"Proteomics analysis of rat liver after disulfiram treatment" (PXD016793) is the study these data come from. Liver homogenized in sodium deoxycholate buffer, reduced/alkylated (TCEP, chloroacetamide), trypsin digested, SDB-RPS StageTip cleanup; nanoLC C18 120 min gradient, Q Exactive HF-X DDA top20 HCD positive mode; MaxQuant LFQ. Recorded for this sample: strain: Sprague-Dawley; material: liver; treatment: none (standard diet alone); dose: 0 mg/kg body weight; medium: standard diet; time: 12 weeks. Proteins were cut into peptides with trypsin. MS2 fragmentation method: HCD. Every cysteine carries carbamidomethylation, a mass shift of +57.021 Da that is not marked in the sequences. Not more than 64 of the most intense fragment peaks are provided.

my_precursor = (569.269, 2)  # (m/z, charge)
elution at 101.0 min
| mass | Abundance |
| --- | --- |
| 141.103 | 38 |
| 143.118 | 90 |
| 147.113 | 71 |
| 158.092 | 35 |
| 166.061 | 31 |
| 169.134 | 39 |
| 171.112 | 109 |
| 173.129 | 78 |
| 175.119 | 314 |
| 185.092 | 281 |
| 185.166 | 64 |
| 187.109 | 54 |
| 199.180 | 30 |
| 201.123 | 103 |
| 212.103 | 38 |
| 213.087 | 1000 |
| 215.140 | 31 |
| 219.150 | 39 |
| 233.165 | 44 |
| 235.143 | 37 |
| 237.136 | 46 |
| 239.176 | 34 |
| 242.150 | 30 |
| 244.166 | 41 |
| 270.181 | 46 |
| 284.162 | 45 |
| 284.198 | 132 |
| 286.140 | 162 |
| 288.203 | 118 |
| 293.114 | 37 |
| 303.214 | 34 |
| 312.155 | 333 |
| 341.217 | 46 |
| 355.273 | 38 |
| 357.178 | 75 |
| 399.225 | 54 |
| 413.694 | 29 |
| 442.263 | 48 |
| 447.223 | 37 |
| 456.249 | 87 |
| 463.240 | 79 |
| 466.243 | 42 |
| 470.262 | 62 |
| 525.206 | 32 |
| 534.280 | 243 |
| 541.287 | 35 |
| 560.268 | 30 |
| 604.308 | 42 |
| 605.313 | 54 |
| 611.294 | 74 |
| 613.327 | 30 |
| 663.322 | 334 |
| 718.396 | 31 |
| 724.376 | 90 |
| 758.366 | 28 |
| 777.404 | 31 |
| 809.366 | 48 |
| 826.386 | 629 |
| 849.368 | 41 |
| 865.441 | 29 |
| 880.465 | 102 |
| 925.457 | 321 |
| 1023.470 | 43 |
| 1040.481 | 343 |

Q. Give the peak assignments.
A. y1-NH3 (158.092) | y1 (175.119) | a2 (185.092) | b2 (213.087) | a3 (284.162) | int(YE) (293.114) | y2 (303.214) | b3 (312.155) | y6++ (413.694) | y3 (463.240) | y4 (534.280) | precursor-H2O++ (560.268) | y5 (663.322) | y6-NH3 (809.366) | y6 (826.386) | y7 (925.457) | y8 (1040.481)

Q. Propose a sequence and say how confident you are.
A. PDVYEACKR (confident)